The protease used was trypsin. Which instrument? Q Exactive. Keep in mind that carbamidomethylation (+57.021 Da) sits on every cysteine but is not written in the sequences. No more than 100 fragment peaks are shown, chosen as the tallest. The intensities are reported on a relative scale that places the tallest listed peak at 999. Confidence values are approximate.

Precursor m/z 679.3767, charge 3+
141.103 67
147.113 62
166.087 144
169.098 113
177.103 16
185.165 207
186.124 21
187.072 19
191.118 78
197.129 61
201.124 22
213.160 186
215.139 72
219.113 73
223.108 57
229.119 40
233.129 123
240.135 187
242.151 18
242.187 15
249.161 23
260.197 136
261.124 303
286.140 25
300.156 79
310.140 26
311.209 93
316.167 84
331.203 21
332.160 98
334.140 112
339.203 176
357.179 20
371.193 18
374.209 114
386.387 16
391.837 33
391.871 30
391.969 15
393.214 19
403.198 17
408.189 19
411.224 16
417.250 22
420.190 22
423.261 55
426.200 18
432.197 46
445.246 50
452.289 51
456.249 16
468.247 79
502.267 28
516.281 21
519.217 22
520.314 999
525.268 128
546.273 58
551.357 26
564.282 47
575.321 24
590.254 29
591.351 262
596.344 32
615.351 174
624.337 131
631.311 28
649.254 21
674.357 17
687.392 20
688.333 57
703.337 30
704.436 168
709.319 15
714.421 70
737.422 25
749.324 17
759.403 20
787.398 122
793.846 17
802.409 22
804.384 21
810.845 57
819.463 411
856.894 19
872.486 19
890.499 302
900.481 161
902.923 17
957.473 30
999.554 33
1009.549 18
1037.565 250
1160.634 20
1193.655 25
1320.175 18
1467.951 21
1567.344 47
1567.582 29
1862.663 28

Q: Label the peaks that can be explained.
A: 147.11 [y1 +K]; 260.20 [y2 +I]; 423.26 [y3 +Y]; 520.31 [y4 +P]; 591.35 [y5 +A]; 704.44 [y6 +L]; 819.46 [y7 +D]; 890.50 [y8 +A]; 1037.57 [y9 +F]; 1193.66 [y11 +GV]; 213.16 [b2 +VL]; 615.35 [b6]; 714.42 [b7 +V]; 900.48 [b9 +EG]; 999.55 [b10 +V]; 242.19 [y2-H2O]; 872.49 [y8-H2O]; 185.17 [a2]; 141.10 [internal PA-CO]; 169.10 [internal PA]; 187.07 [internal EG]; 191.12 [internal FA-CO]; 201.12 [internal VE-CO]; 219.11 [internal FA]; 229.12 [internal VE]; 233.13 [internal YP-CO]; 240.14 [internal PAA]; 242.15 [internal AAV]; 261.12 [internal YP]; 286.14 [internal VEG]; 300.16 [internal AVE]; 332.16 [internal YPA]; 334.14 [internal FAD]; 339.20 [internal PAAV]; 357.18 [internal AVEG]; 371.19 [internal AAVE]; 374.21 [internal LYP]; 403.20 [internal YPAA]; 445.25 [internal LYPA]; 468.25 [internal PAAVE]; 525.27 [internal PAAVEG]

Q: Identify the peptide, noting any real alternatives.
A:
1. VLYPAAVEGVFADLAPYIK | 99%

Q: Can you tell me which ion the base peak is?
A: m/z 520.314 is y4: the last 4 residues (PYIK), charge 1+.

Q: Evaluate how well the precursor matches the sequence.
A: m/z calculated: 679.3749. Resulting error: +2.6 ppm.